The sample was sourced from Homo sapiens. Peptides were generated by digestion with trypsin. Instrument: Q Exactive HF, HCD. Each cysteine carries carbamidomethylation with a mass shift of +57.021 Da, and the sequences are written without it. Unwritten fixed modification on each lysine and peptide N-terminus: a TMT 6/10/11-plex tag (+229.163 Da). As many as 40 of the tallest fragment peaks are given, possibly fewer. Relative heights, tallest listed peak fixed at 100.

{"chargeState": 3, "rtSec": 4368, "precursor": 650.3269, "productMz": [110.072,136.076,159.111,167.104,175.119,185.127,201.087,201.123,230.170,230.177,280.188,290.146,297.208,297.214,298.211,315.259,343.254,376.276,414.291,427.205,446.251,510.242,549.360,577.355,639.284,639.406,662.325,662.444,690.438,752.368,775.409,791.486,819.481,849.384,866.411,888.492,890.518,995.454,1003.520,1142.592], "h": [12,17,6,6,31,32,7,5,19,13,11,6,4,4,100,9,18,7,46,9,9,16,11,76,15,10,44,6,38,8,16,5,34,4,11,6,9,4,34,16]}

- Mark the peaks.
  577.355 (b3) | 414.291 (b2) | 690.438 (b4) | 819.481 (b5) | 175.119 (y1) | 230.170 (intact tag) | 343.254 (b1) | 136.076 (Imm-Y) | 510.242 (y4-64) | 639.284 (y5-64) | 110.072 (Imm-H) | 866.411 (y7-64) | 549.360 (a3) | 890.518 (b6) | 315.259 (a1) | 427.205 (y3) | 752.368 (y6-64) | 201.087 (int(EA)) | 290.146 (y2) | 662.444 (a4) | 791.486 (a5) | 995.454 (y8-64)

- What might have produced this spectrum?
    IAYLEAENLEM(ox)HDR (almost certain)